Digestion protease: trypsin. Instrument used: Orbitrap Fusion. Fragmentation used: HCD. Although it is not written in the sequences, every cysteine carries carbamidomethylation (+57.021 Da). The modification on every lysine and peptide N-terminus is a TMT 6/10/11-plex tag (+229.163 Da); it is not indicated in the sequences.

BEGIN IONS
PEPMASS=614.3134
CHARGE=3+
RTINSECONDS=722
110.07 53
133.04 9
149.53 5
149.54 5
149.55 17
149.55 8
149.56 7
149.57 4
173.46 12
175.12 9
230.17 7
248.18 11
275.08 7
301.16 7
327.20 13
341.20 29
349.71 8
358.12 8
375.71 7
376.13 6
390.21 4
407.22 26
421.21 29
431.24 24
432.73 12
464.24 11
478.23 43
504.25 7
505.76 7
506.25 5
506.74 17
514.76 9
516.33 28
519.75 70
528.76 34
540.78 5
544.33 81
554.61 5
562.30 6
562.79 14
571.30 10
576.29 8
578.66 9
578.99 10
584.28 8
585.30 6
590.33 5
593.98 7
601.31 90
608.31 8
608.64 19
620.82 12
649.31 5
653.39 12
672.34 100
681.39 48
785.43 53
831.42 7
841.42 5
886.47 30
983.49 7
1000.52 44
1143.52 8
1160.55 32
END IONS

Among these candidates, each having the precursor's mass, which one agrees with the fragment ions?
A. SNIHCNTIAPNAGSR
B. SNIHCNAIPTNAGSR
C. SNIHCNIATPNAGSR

A (SNIHCNTIAPNAGSR). The matched b and y ions number 21 for A, 14 for B and 17 for C.

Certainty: 0.99
Explained peaks: 672.34: y7, 601.31: y6, 544.33: b3, 519.75: b7-H2O++, 110.07: H immonium, 785.43: y8, 681.39: b4, 1000.52: y10, 478.23: b6++, 528.76: b7++, 1160.55: y11, 886.47: y9, 421.21: b5++, 341.20: b4++, 516.33: a3, 431.24: b2, 608.64: p-NH3+++, 620.82: b9++, 653.39: a4, 133.04: C(cam) immonium, 175.12: y1, 608.31: p-H2O+++, 576.29: b8-H2O++, 358.12: CNT-H2O internal, 1143.52: y11-NH3, 584.28: y6-NH3, 301.16: y6++, 275.08: CN internal, 504.25: y5, 983.49: y10-NH3, 230.17: whole tag, 585.30: b8++, 376.13: CNT internal, 841.42: b5, 649.31: y12++, 390.21: y4